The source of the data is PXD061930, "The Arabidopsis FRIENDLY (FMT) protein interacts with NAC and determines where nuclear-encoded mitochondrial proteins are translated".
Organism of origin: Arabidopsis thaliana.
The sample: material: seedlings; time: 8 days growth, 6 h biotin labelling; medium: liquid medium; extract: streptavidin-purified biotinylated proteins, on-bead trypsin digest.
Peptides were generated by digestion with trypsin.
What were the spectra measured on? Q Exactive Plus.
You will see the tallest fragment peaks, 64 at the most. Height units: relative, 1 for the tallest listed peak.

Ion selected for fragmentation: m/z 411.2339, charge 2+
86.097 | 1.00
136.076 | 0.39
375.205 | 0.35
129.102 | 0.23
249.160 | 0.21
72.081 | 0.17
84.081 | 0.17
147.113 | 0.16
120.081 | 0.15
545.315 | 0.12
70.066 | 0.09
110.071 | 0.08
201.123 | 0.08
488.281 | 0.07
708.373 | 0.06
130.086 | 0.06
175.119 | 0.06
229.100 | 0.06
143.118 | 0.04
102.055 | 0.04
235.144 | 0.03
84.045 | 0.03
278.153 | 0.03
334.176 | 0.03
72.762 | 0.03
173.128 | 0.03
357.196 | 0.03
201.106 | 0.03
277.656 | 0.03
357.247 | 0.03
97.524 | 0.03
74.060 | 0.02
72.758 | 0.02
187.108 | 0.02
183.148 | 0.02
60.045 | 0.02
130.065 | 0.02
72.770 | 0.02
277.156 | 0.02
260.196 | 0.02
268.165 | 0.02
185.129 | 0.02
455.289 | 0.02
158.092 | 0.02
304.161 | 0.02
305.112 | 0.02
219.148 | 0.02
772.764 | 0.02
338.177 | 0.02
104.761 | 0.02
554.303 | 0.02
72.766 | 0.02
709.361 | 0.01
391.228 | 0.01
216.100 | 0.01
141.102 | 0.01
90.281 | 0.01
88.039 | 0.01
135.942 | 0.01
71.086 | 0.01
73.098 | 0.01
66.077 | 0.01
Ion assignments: 147.113 -> y1 +K, 278.153 -> y2 +M, 375.205 -> y3 +P, 545.315 -> y5 +GL, 708.373 -> y6 +Y, 277.156 -> b2 +LY, 334.176 -> b3 +G, 129.102 -> y1-H2O, 130.086 -> y1-NH3, 357.196 -> y3-H2O, 249.160 -> a2, 201.106 -> internal-PM-CO, 229.100 -> internal-PM, 268.165 -> internal-GLP, 70.066 -> imm. P, 84.081 -> imm. K-NH3, 86.097 -> imm. L/I, 136.076 -> imm. Y
Interpretation: LYGLPMK, almost certain
Mods: none
Calculated monoisotopic mass: 820.4517 Da
Precursor error: +1.9 ppm
Measured neutral mass: 820.453 Da
Order not shown by the fragments: none